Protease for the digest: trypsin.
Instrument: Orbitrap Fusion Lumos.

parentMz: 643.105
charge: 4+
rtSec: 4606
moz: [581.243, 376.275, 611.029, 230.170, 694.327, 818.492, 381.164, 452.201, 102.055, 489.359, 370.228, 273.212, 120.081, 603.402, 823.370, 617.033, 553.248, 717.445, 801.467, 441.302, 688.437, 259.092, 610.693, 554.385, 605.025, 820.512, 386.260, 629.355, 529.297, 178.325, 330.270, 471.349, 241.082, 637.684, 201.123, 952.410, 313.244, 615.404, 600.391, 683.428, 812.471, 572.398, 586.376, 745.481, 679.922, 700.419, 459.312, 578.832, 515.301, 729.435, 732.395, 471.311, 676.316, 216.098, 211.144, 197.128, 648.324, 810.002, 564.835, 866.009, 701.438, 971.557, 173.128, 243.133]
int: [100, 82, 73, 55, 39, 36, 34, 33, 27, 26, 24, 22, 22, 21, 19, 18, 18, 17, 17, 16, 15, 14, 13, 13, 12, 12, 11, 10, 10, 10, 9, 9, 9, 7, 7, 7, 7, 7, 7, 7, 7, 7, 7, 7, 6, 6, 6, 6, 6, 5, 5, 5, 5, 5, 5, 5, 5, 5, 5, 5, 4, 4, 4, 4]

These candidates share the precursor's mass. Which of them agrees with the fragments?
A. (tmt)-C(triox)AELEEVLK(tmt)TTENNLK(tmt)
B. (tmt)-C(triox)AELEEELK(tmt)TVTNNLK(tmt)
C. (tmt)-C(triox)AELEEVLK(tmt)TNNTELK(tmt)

Answer B: (tmt)-C(triox)AELEEELK(tmt)TVTNNLK(tmt). The counts of b and y ions that match are 10 for A, 12 for B and 8 for C.

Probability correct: 0.90
Ion assignments: 102.06 immonium E, 173.13 int. TV-CO, 201.12 int. TV, 216.10 int. TN, 230.17 cleaved tag, 241.08 int. EE-H2O, 243.13 int. EL, 259.09 int. EE, 376.28 y1+, 381.16 b1+, 441.30 int. K(tmt)T-H2O, 452.20 b2+, 459.31 int. K(tmt)T, 471.35 y2-H2O+, 489.36 y2+, 553.25 a3+, 554.39 int. LK(tmt)T-H2O, 572.40 int. LK(tmt)T, 581.24 b3+, 586.38 y3-NH3+, 600.39 int. ELK(tmt), 603.40 y3+, 676.32 b4-H2O+, 679.92 y8-NH3++, 688.44 y8++, 694.33 b4+, 700.42 y4-NH3+, 701.44 int. ELK(tmt)T, 717.45 y4+, 729.44 int. EELK(tmt), 801.47 y5-NH3+, 818.49 y5+, 823.37 b5+, 952.41 b6+